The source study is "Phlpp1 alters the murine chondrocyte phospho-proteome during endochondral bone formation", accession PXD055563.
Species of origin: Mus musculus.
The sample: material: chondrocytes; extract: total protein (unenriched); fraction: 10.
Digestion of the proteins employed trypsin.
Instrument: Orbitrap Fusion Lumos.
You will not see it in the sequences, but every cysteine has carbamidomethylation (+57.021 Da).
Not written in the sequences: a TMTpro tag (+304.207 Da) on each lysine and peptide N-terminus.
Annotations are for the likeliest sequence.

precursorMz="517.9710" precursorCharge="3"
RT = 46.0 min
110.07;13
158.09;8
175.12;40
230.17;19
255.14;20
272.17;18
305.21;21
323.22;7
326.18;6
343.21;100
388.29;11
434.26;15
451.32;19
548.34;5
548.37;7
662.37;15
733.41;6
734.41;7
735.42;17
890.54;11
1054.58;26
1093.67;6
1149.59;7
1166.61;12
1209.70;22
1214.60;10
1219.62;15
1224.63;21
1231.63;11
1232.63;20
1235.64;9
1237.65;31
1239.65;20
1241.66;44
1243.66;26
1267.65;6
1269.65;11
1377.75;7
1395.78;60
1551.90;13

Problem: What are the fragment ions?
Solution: 158.09 = y1-17, 175.12 = y1, 255.14 = y2-17, 272.17 = y2, 305.21 = cleaved tag, 326.18 = y3-17, 343.21 = y3, 434.26 = b1, 662.37 = b3, 890.54 = y5, 1209.70 = b5, 1551.90 = p

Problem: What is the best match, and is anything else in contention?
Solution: ELDKDAPR
Confidence in the match: very strong